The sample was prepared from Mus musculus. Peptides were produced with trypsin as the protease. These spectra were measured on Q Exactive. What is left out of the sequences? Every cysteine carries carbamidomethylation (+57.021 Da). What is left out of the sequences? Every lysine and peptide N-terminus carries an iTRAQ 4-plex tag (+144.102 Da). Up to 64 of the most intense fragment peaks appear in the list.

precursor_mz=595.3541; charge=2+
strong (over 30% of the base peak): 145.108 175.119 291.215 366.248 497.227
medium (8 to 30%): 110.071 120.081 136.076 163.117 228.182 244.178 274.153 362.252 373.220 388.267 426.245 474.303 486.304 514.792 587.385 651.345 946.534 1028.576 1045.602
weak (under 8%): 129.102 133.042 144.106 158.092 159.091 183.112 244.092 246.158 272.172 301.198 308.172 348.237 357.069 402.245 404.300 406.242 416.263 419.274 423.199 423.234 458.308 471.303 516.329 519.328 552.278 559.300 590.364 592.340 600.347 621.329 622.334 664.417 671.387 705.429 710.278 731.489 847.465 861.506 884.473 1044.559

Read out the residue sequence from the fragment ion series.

The precursor sits at m/z 595.3541 with charge 2+, so the neutral mass is 1188.694 Da.

Take water plus a proton (19.018) as the start and read the y series from the C-terminus:
y1 291.215: +272.197 = K(+144.10)
y2 406.242: +115.027 = D
y3 519.328: +113.086 = L/I
y4 590.364: +71.036 = A
y6 847.465: +257.101 = a gap that fits A + W, or C(+57.02) + P, or E + Q (order open)
y7 946.534: +99.069 = V
Going from the last y ion to the whole peptide (MH+): 243.17 = V with the terminal +144.10

b ladder, starting at 1.007 for a proton, read from the N-terminus:
b1 244.178: +243.171 = V with the terminal +144.10
b3 471.303: +227.125 = a gap that fits A + R, or L/I + N, or Q + V (order open)
b4 600.347: +129.044 = E
b5 671.387: +71.040 = A
Interval from the last b ion to the full peptide (MH+ less H2O): 500.30 = an open gap

b 471.303 plus y 847.465 differs from the neutral mass plus two protons by 128.06 = Q

Peptide match VVQEALDK; calc. mass 1188.696 Da. The mass differences alone cannot distinguish L from I.

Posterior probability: 99%
Identified fragments:
m/z 145.108: cleaved tag
m/z 244.178: b1
m/z 291.215: y1
m/z 406.242: y2
m/z 471.303: b3
m/z 519.328: y3
m/z 590.364: y4
m/z 600.347: b4
m/z 671.387: b5
m/z 847.465: y6
m/z 946.534: y7